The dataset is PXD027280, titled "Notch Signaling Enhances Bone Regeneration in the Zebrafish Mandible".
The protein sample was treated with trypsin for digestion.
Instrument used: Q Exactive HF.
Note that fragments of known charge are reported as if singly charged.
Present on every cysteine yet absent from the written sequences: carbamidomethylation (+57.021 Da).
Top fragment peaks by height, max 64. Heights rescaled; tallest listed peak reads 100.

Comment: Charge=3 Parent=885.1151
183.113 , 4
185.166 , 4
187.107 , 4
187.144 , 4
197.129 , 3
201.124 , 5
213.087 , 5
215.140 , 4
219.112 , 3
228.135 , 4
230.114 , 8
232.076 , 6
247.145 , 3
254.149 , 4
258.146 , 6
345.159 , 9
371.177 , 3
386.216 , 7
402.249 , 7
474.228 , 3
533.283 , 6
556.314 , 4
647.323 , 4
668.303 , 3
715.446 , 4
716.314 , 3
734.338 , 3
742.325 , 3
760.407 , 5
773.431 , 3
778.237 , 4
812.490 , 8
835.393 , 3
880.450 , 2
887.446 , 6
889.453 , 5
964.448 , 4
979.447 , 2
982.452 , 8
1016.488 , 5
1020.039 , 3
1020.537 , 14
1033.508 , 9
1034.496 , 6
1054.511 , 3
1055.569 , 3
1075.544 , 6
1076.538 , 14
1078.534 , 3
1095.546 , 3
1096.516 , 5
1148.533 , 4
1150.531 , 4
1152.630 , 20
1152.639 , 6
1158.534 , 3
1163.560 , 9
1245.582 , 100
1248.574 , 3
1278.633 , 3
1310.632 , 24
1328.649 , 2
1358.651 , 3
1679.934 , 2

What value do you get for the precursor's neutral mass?
2652.323 Da [(m/z − 1.00728) × 3].

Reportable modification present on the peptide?
No, there is none to report.

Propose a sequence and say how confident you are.
ITFTNEEFLVTLPDGSEINFPNR (prob. 90%)

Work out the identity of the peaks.
1245.58	y11
1033.51	y9
982.45	b8
386.22	y3
533.28	y4
213.09	int(PD)
1016.49	y9-NH3
889.45	y7
760.41	y6
201.12	int(VT)
647.32	y5
187.14	a2
183.11	int(VT-H2O)
1148.53	y10
228.14	int(IN)
964.45	b8-H2O
215.14	b2
1358.65	y12
835.39	b7
1095.55	b9
197.13	b2-H2O
1278.63	b11-NH3

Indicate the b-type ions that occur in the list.
b2, b7, b8 and b9.

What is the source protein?
Galectin (lgals1l1, F1QGM0), residues 89 to 111.

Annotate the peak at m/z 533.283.
The signal at m/z 533.283 is annotated y4: the last 4 residues (FPNR), charge 1+.

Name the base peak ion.
The ion y11 accounts for m/z 1245.582: the last 11 residues (PDGSEINFPNR), charge 1+.